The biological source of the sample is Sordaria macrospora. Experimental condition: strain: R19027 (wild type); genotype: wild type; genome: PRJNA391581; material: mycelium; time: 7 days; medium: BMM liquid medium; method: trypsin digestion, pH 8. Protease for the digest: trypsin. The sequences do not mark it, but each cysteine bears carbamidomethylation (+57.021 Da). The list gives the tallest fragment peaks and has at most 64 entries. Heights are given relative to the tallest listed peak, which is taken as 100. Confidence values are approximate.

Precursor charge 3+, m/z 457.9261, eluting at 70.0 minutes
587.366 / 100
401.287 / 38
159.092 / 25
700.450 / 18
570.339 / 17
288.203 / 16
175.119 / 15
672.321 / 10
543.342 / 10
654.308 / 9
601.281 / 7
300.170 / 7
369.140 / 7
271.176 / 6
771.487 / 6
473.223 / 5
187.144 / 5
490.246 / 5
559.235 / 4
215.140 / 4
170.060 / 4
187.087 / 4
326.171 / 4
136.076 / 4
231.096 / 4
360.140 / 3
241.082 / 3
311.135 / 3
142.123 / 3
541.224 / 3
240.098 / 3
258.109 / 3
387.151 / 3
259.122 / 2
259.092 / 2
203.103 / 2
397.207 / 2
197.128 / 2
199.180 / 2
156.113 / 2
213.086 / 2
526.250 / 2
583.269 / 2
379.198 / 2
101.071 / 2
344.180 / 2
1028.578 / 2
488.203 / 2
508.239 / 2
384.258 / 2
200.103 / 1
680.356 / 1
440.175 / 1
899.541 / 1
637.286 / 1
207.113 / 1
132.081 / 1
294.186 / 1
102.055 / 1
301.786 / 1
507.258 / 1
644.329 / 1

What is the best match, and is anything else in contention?
LTEEQALWIIR [high]

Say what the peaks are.
y4+ at 587.366, y3+ at 401.287, immonium W at 159.092, y5+ at 700.450, y4-NH3+ at 570.339, y2+ at 288.203, y1+ at 175.119, b6+ at 672.321, b6-H2O+ at 654.308, b5+ at 601.281, internal-LW at 300.170, internal-EEQ-H2O at 369.140, y2-NH3+ at 271.176, y6+ at 771.487, b4+ at 473.223, a2+ at 187.144, b2+ at 215.140, b3-H2O+ at 326.171, internal-TE at 231.096, internal-TEE at 360.140, internal-EE-H2O at 241.082, internal-EQ-H2O at 240.098, internal-EQ at 258.109, internal-EEQ at 387.151, internal-EE at 259.092, internal-TE-CO at 203.103, b2-H2O+ at 197.128, internal-TE-H2O at 213.086, b5-H2O+ at 583.269, immonium Q at 101.071, b3+ at 344.180, y8+ at 1028.578, y3-NH3+ at 384.258, internal-QA at 200.103, y7+ at 899.541, y4++ at 294.186, immonium E at 102.055, a6+ at 644.329

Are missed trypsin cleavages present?
None present.

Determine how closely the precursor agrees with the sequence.
We calculate m/z 457.9259, so the error is +0.5 ppm.

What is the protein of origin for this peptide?
Serine/threonine-protein phosphatase (SMACR_02648, A0A8S9A841), residues 94 to 104.